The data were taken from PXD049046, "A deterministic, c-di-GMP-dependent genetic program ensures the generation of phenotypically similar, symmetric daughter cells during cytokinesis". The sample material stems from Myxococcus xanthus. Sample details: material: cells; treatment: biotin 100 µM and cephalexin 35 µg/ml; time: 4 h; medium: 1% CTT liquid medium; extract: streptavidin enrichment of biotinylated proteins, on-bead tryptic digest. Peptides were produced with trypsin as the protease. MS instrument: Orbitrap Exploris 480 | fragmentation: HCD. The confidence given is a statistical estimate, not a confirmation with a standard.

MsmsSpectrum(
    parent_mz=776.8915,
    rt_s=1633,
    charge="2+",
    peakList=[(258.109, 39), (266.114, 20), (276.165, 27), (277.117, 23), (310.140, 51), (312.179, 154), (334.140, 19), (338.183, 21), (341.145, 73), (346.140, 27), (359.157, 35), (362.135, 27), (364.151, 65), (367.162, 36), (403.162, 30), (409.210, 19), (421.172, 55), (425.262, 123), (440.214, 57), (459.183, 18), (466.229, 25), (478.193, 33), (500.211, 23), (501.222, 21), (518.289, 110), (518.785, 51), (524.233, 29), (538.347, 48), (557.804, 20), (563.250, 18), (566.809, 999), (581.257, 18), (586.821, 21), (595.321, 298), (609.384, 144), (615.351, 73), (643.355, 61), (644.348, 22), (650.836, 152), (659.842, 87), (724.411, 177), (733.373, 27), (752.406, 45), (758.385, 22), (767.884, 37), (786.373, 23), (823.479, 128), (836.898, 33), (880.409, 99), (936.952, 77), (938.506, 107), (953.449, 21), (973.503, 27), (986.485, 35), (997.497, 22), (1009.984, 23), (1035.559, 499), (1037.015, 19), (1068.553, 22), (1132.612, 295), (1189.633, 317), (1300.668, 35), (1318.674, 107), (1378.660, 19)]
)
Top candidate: SFEGPPDVDALLHR - 0.99
Formula: C69H105N19O22; Error: +0.2 ppm; Backbone bonds with an ion: 13 of 13; Order not shown by the fragments: none
Peak assignments: int FE at 277.117, int PPD at 310.140, y2 at 312.179, int FEG at 334.140, b3-18 at 346.140, b3 at 364.151, int GPPD at 367.162, b4-18 at 403.162, int PPDV at 409.210, b4 at 421.172, y3 at 425.262, b5-18 at 500.211, int PPDVD at 524.233, y4 at 538.347, y10-18^2+ at 557.804, y10^2+ at 566.809, y11^2+ at 595.321, y5 at 609.384, y12-18^2+ at 650.836, y12^2+ at 659.842, y6 at 724.411, y13^2+ at 733.373, p-18^2+ at 767.884, y7 at 823.479, y8 at 938.506, y9 at 1035.559, y10 at 1132.612, y11 at 1189.633, y12-18 at 1300.668, y12 at 1318.674, b13 at 1378.660
Looks chimeric with: DAATVISTMQEDMGKHPIETR [z=3] - b3 at 258.109, y2 at 276.165, b4 at 359.157, y5 at 615.351, y6 at 752.406